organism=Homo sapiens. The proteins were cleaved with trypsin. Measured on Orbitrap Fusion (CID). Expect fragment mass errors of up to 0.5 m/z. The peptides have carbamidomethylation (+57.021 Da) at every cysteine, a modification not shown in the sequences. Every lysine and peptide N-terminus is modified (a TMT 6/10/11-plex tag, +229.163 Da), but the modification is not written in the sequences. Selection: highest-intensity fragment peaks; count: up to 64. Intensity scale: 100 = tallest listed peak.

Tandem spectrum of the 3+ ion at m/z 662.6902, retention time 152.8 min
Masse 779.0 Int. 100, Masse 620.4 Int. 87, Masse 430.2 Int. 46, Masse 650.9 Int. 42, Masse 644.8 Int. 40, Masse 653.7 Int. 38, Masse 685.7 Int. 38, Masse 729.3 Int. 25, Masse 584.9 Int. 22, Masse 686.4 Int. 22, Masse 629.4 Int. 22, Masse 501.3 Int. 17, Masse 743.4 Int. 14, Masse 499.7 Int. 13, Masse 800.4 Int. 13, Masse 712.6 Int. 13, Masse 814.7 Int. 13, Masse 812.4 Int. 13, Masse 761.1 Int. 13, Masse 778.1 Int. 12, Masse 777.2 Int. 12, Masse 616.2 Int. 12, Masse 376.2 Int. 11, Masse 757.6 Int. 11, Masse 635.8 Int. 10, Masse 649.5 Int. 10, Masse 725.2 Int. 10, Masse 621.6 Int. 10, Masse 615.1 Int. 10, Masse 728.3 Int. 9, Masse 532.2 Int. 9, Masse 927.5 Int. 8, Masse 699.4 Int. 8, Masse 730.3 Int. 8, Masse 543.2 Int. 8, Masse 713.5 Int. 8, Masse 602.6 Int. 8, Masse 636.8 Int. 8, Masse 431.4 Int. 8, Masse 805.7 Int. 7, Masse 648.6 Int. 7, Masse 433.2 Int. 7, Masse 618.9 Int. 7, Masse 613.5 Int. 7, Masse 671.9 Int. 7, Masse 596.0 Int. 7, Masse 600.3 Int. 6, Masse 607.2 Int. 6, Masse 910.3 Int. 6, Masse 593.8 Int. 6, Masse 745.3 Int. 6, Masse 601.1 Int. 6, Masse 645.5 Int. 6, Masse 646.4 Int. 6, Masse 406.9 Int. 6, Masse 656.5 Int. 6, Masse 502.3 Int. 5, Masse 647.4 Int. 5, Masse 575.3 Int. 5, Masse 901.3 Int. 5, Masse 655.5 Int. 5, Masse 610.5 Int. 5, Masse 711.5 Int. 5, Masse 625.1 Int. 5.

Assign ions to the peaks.
376.2: a(2)+ | 430.2: y(4)+ | 431.4: y(4)+ 13C | 501.3: y(5)+ or b(3)+ | 584.9: b(10)-H2O++ | 593.8: b(10)++ | 600.3: b(4)+ | 616.2: y(6)+ | 620.4: b(11)-H2O++ | 629.4: b(11)++ | 685.7: b(12)++ | 699.4: b(5)+ | 729.3: y(7)+ | 730.3: y(7)+ 13C | 743.4: b(13)++ | 779.0: b(14)++ | 800.4: y(8)+ | 812.4: b(6)+ | 927.5: b(7)+

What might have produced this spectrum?
1. SSPVVIDASTAIDAPSNL 0.99

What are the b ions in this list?
b4, b5, b6, b7, b10, b11, b12, b13 and b14.

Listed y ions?
y4, y6, y7 and y8.